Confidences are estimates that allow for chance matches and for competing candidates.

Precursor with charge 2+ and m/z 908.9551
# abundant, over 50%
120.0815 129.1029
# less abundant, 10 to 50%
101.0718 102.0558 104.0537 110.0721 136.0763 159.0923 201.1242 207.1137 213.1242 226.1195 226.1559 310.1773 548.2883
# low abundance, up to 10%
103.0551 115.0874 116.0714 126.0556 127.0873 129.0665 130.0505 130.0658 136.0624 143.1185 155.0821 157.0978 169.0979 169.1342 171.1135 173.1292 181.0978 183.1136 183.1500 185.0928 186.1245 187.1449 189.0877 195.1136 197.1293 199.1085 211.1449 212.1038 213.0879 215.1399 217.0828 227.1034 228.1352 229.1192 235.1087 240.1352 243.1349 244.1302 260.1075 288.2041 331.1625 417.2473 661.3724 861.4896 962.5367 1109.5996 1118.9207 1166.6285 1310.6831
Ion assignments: 102.0558 = E immonium; 104.0537 = M immonium; 120.0815 = F immonium; 207.1137 = a2+; 235.1087 = b2+; 288.2041 = y2+; 417.2473 = y3+; 548.2883 = y4+; 661.3724 = y5+; 861.4896 = y7+; 962.5367 = y8+; 1109.5996 = y9+; 1166.6285 = y10+; 1310.6831 = y12+
Best candidate: SFGGGTGSGFTSLLMERL, 0.99
Modified residues: none | Elemental formula: C79H125N21O26S | Matched intensity: 26% | Backbone bonds with an ion: 10 of 17 | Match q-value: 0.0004 | Measured neutral mass: 1815.896 Da

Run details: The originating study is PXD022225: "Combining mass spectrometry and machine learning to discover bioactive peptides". Material from Mus musculus was analysed. Recorded for this sample: material: brain; strain: C57BL/KS; genotype: Lepr db/+; health: lean control; time: age 15 weeks. Note that the peptides were measured with no protease digestion. The fragmentation method was HCD.